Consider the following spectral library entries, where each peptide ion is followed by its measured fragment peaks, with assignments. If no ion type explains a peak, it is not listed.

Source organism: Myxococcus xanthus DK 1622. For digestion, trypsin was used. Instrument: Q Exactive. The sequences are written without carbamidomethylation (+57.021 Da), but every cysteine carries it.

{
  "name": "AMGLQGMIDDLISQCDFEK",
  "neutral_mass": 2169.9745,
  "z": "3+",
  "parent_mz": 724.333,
  "peaks": [[175.0900, 9, "a2"], [201.1235, 7, "IS internal"], [203.0854, 7, "b2"], [216.0979, 12, "SQ internal"], [229.1177, 5, "ID internal"], [258.1451, 7, "y2-H2O"], [260.1063, 17, "b3"], [276.0644, 5, "CD internal"], [276.1551, 6, "y2"], [299.1715, 5, "GLQ internal"], [344.1444, 10, "IDD internal"], [345.1949, 6, "a4"], [373.1958, 8, "b4"], [423.2223, 13, "y3"], [430.2141, 5, "MGLQ internal"], [457.1859, 4, "y7(2+)"], [491.1548, 7, "SQCD internal"], [501.2500, 7, "b5"], [538.2501, 11, "y4"], [689.3078, 9, "b7"], [698.2802, 29, "y5"], [802.3913, 6, "b8"], [809.3154, 10, "y6-NH3"], [826.3383, 11, "y6"], [913.3712, 100, "y7"], [1026.4567, 21, "y8"], [1032.4500, 26, "b10"], [1127.5304, 4, "b11-H2O"], [1145.5413, 8, "b11"]]
}
Posterior probability: 0.99

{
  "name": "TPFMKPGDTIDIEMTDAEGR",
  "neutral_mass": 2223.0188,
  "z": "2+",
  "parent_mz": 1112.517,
  "peaks": [[171.1128, 6, "a2"], [175.1189, 3, "y1"], [199.1079, 9, "b2"], [232.1406, 9, "y2"], [245.1286, 7, "PF internal"], [260.1424, 13, "MK internal"], [328.1650, 8, "b3-H2O"], [346.1761, 42, "b3"], [376.1691, 6, "PFM internal"], [432.2203, 16, "y4"], [449.2209, 12, "a4"], [459.2065, 5, "b4-H2O"], [477.2167, 24, "b4"], [504.2640, 4, "PFMK internal"], [605.3112, 21, "b5"], [810.3572, 4, "y15(2+)"], [874.4116, 12, "b8"], [908.3752, 3, "y8"], [939.9379, 5, "y17(2+)"], [1021.4625, 15, "y9"], [1103.5125, 9, "prec-H2O(2+)"], [1136.4816, 4, "y10"], [1350.6183, 12, "y12"], [1522.6584, 6, "y14"], [1601.7129, 3, "y15-H2O"], [1619.7238, 100, "y15"], [1747.8071, 7, "y16"]]
}
Posterior probability: 0.99

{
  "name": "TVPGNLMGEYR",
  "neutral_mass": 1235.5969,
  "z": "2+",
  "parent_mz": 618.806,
  "peaks": [[86.0972, 6, "immonium L/I"], [87.0561, 2, "immonium N"], [127.0867, 7, "PG-CO internal"], [155.0815, 27, "PG internal"], [173.1285, 100, "a2"], [175.1191, 11, "y1"], [201.1234, 19, "b2"], [269.1244, 41, "PGN internal"], [321.1562, 2, "y2-NH3"], [338.1822, 24, "y2"], [382.2084, 14, "PGNL internal"], [509.7424, 3, "y9-H2O(2+)"], [510.2350, 18, "y9-NH3(2+)"], [513.2515, 3, "PGNLM internal"], [518.7477, 61, "y9(2+)"], [524.2467, 30, "y4"], [655.2863, 44, "y5"], [768.3692, 16, "y6"], [865.3833, 2, "y7-NH3"], [882.4126, 20, "y7"], [922.4073, 5, "y8-NH3"], [939.4353, 41, "y8"], [1036.4878, 66, "y9"]]
}
Posterior probability: 0.99

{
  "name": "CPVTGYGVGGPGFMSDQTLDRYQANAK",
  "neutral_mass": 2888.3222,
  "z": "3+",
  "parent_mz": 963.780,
  "peaks": [[230.0958, 9, "a2"], [258.0905, 17, "b2"], [298.1753, 10, "PVT internal"], [315.1675, 9, "y3-NH3"], [332.1934, 15, "y3"], [357.1591, 100, "b3"], [403.2294, 12, "y4"], [425.7299, 8, "y7(2+)"], [440.1951, 12, "b4-H2O"], [458.2043, 18, "b4"], [834.3809, 8, "b8"], [850.4503, 14, "y7"], [965.4753, 9, "y8"], [971.4555, 20, "y17(2+)"], [999.9699, 15, "y18(2+)"], [1028.4825, 45, "y19(2+)"], [1106.5259, 34, "y21(2+)"], [1216.5745, 25, "y23(2+)"], [1267.1013, 22, "y24(2+)"], [1307.6666, 12, "y11"], [1509.7323, 14, "y13"]]
}
Posterior probability: 0.99